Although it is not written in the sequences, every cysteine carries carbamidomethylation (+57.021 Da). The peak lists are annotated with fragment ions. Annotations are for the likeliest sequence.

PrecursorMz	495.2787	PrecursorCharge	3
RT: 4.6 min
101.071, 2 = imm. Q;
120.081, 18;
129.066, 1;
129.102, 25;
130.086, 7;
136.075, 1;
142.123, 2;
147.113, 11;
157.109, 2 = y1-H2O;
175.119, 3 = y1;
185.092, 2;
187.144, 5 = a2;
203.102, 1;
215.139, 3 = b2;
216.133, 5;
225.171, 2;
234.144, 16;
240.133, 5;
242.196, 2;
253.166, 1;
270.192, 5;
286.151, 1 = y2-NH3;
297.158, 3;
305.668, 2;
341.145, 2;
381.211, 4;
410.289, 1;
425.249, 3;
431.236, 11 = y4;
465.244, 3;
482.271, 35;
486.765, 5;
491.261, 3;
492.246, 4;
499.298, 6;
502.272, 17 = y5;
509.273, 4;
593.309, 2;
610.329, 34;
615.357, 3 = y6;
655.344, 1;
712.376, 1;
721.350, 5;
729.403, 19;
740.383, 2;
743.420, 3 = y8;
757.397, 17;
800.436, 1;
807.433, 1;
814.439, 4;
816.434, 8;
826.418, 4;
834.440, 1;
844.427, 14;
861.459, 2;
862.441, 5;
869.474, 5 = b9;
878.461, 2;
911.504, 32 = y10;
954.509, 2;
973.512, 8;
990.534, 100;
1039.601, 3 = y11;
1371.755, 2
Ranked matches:
  ITTEKPAGAIAGAQR, very strong
Elemental formula: C63H110N20O21
Explained intensity: 18%
Backbone bonds with an ion: 8 of 14
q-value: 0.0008
Precursor neutral mass: 1482.814 Da
Order not shown by the fragments: I1-T2, T3-E4, P6-A7, G8-A9, G12-Q14
Likely interfering peptide: RLPDQFSK [z=2] - y1 147.11, y2 234.14, b2 270.19, y3 381.21, b4 482.27, y4 509.27, b5 610.33, y6 721.35, b6 757.40, y7 834.44, b7 844.43

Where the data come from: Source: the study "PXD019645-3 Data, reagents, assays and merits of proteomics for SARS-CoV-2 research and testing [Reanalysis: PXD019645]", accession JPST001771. For digestion, trypsin was used. The measurements were made on Orbitrap Fusion Lumos.